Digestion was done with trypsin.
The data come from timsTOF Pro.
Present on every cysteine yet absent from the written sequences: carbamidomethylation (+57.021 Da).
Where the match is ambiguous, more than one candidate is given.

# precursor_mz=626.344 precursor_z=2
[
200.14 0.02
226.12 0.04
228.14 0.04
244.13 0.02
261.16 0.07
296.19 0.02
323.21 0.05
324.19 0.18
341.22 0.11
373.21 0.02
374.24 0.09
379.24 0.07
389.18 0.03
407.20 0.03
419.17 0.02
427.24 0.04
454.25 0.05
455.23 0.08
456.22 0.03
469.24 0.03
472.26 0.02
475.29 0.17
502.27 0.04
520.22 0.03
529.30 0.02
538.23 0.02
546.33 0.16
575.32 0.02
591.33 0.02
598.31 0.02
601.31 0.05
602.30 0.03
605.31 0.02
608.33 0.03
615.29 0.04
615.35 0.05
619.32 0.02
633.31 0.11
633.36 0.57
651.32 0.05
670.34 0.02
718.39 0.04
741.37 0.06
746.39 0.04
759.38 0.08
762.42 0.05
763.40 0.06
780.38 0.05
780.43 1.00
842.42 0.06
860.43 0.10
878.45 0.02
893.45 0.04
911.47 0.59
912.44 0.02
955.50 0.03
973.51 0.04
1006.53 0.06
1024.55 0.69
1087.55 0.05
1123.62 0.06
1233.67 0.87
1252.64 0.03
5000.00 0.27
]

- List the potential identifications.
  QVLMFSATLNK, probability 99%

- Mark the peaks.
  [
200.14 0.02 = a2
226.12 0.04 = ?
228.14 0.04 = b2
244.13 0.02 = y2-NH3
261.16 0.07 = y2
296.19 0.02 = ?
323.21 0.05 = b3-H2O
324.19 0.18 = b3-NH3
341.22 0.11 = b3
373.21 0.02 = internal SATL
374.24 0.09 = y3
379.24 0.07 = ?
389.18 0.03 = ?
407.20 0.03 = internal FSAT
419.17 0.02 = ?
427.24 0.04 = ?
454.25 0.05 = b4-H2O
455.23 0.08 = b4-NH3
456.22 0.03 = ?
469.24 0.03 = ?
472.26 0.02 = b4
475.29 0.17 = y4
502.27 0.04 = ?
520.22 0.03 = ?
529.30 0.02 = y5-NH3
538.23 0.02 = ?
546.33 0.16 = y5
575.32 0.02 = ?
591.33 0.02 = a5
598.31 0.02 = ?
601.31 0.05 = ?
602.30 0.03 = b5-NH3
605.31 0.02 = ?
608.33 0.03 = ?
615.29 0.04 = ?
615.35 0.05 = y6-H2O
619.32 0.02 = b5
633.31 0.11 = ?
633.36 0.57 = y6
651.32 0.05 = ?
670.34 0.02 = ?
718.39 0.04 = ?
741.37 0.06 = ?
746.39 0.04 = ?
759.38 0.08 = b7-H2O
762.42 0.05 = y7-H2O
763.40 0.06 = y7-NH3
780.38 0.05 = ?
780.43 1.00 = y7
842.42 0.06 = ?
860.43 0.10 = b8-H2O
878.45 0.02 = b8
893.45 0.04 = y8-H2O
911.47 0.59 = y8
912.44 0.02 = ?
955.50 0.03 = ?
973.51 0.04 = b9-H2O
1006.53 0.06 = ?
1024.55 0.69 = y9
1087.55 0.05 = b10-H2O
1123.62 0.06 = y10
1233.67 0.87 = ?
1252.64 0.03 = ?
5000.00 0.27 = ?
]

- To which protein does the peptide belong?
  RNA helicase (IZO911_LOCUS38827, A0A815KAV6, Adineta steineri), residues 234 to 244 (shared; other genes: 2).